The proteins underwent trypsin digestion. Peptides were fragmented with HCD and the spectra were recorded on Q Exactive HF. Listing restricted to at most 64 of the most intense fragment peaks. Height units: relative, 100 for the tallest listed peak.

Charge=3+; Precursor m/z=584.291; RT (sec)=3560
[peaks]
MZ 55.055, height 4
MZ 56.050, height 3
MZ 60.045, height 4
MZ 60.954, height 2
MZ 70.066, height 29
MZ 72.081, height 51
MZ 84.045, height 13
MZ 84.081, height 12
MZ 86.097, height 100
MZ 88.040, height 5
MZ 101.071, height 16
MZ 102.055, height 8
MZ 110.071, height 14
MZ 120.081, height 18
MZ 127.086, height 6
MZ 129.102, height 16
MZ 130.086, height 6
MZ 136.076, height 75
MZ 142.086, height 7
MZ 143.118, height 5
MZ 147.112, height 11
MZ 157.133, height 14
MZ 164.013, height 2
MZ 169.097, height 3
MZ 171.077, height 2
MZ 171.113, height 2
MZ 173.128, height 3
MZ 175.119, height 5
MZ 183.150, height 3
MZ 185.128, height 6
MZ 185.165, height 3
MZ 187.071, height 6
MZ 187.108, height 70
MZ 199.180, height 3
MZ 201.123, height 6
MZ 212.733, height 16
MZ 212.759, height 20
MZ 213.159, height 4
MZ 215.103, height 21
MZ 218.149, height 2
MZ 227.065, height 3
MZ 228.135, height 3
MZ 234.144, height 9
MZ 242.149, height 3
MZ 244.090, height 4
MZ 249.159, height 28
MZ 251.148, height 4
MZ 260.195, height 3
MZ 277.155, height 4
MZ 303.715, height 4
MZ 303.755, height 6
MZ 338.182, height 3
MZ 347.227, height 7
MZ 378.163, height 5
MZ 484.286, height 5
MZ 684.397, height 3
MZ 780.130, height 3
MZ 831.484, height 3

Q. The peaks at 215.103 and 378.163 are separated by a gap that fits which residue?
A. Delta = 163.060; match: tyrosine (Y) (residue mass 163.063).

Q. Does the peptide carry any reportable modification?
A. The answer is no.

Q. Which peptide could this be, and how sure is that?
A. DVYIQDGEFSLHLSK, 0.99

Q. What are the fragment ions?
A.
60.045	S immonium
72.081	V immonium
84.045	E-18 immonium
84.081	K-17 immonium
86.097	L/I immonium
88.040	a(1)
101.071	Q immonium
102.055	E immonium
110.071	H immonium
120.081	F immonium
129.102	y(1)-18
130.086	y(1)-17
136.076	Y immonium
147.112	y(1)
173.128	SL-28 internal
187.071	GE internal
187.108	a(2)
201.123	SL internal
215.103	b(2)
234.144	y(2)
242.149	IQ internal
244.090	QD internal
249.159	YI-28 internal
251.148	LH internal
277.155	YI internal
338.182	SLH internal
347.227	y(3)
378.163	b(3)
484.286	y(4)
684.397	y(6)
831.484	y(7)

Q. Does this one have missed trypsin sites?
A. Missed cleavages: none.